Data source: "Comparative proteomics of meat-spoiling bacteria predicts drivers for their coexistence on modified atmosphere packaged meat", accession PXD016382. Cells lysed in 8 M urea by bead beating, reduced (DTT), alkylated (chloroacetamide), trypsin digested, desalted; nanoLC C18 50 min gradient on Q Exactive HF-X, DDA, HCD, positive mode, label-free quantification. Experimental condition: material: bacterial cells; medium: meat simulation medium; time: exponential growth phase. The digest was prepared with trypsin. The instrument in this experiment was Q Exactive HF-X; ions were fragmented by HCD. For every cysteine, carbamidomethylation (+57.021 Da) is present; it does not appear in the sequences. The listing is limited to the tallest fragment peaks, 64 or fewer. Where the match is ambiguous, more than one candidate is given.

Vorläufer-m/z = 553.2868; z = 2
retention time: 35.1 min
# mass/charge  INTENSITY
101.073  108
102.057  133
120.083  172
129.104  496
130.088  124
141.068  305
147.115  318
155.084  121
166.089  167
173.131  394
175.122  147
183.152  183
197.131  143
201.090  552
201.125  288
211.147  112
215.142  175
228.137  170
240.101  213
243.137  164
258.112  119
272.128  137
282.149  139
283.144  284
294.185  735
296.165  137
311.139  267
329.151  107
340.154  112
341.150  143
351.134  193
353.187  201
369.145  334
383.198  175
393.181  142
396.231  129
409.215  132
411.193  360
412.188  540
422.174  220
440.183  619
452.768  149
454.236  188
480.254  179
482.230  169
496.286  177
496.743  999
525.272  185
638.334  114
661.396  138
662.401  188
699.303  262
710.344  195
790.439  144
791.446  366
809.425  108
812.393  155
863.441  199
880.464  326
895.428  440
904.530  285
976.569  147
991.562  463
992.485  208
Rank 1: LPGQTEADFK
Posterior probability: 99%
Molecular formula: C49H76N12O17 | Precursor mass error: +12.6 ppm | Explained intensity: 35% | Bond coverage: 7 of 9 | Protein match: Heme chaperone HemW (CKN69_09510, A0A7Z8CYW0) | Protein positions: 162-171
Fragment matches: 101.073 -> Imm-Q; 102.057 -> Imm-E; 120.083 -> Imm-F; 129.104 -> y1-18; 130.088 -> y1-17; 147.115 -> y1; 183.152 -> a2; 211.147 -> b2; 283.144 -> internal PGQ; 294.185 -> y2; 396.231 -> b4; 409.215 -> y3; 411.193 -> y7-17^2+; 480.254 -> y4; 496.743 -> y9^2+; 710.344 -> y6; 812.393 -> b8; 895.428 -> y8; 992.485 -> y9